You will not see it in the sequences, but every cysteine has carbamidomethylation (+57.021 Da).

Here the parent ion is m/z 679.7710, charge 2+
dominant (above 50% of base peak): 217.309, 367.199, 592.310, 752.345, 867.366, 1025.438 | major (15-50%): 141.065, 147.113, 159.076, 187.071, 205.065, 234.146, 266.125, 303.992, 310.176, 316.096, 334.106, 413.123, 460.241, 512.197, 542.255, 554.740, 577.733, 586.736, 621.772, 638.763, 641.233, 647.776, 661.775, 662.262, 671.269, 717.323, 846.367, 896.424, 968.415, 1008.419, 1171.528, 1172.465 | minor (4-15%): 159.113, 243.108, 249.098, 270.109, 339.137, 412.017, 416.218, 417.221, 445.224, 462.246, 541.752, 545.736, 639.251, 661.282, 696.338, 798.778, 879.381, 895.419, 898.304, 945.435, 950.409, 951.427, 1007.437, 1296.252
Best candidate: GEM[Oxidation]GTDCPQGYK, 0.99
Formula: C54H83N15O22S2
Monoisotopic mass: 1357.5279 Da
Explained intensity: 51%
Cleavages seen: 9 of 11
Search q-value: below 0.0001
Protein: Latent-transforming growth factor beta-binding protein 3 (LTBP3, A0AAA9SMP2)
Measured neutral mass: 1357.527 Da
Fragment ions: 147.113 is y1, 310.176 is y2, 367.199 is y3, 592.310 is y5, 752.345 is y6, 867.366 is y7, 968.415 is y8, 1025.438 is y9, 1172.465 is y10, 586.736 is y10²⁺, 187.071 is b2, 334.106 is b3, 950.409 is y8-H2O, 1007.437 is y9-H2O, 1008.419 is y9-NH3, 554.740 is y10-CH4SO²⁺, 577.733 is y10-H2O²⁺, 270.109 is b3-CH4SO, 316.096 is b3-H2O, 159.076 is a2, 647.776 is p-CH4SO²⁺, 205.065 is int(M[Oxidation]G)

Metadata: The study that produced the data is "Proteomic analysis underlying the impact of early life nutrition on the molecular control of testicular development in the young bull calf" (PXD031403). The biological material was derived from Bos taurus. Recorded for this sample: material: testes parenchyma. Digestion enzyme: trypsin. Measured on Q Exactive (HCD).